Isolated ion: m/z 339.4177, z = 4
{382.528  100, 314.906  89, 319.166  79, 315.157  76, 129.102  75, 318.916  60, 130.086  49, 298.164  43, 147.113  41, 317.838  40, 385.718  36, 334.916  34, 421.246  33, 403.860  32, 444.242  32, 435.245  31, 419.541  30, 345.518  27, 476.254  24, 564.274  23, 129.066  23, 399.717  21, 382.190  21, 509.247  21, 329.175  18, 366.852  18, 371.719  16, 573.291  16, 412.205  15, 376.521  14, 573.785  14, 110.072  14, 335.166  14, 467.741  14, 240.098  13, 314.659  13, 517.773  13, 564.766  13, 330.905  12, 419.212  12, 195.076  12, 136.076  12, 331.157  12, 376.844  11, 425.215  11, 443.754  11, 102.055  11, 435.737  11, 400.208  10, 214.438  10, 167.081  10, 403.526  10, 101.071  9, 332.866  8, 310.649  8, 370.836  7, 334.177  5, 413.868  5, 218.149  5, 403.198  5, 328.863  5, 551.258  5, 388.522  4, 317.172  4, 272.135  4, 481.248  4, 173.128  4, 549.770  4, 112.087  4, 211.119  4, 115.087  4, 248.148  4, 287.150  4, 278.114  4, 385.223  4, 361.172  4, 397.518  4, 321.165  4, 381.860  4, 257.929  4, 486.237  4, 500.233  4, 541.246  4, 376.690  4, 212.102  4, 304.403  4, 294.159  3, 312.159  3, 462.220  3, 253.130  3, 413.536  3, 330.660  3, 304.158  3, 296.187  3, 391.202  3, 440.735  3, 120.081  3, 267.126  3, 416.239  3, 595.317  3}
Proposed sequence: QQM(+15.99)AREYREK [80%]; else anything else [20%]
Peaks accounted for: 147.113 (y(1)); 595.317 (y(4)); 298.164 (y(4)^2); 440.735 (y(6)^2); 294.159 (y(6)^3); 476.254 (y(7)^2); 317.838 (y(7)^3); 549.770 (y(8)^2); 366.852 (y(8)^3); 403.526 (b(9)^3); 129.102 (y(1)-H2O); 130.086 (y(1)-NH3); 467.741 (y(7)-NH3^2); 517.773 (y(8)-CH4SO^2); 240.098 (b(2)-NH3); 101.071 (a(1)); 334.916 (precursor-H2O^4); 335.166 (precursor-NH3^4); 102.055 (imm. E); 112.087 (imm. R-NH3); 136.076 (imm. Y)

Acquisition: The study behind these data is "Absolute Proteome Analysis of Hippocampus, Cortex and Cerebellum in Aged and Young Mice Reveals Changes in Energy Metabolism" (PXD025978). Species of origin: Mus musculus. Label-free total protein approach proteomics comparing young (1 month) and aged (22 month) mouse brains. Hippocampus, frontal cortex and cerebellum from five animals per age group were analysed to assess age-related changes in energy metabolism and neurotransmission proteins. Recorded for this sample: strain: C57BL/10J; extract: SDS lysate, MED FASP LysC and trypsin digest. Peptides were generated by digestion with trypsin. The measurements used Q Exactive HF as the mass spectrometer and HCD for fragmentation.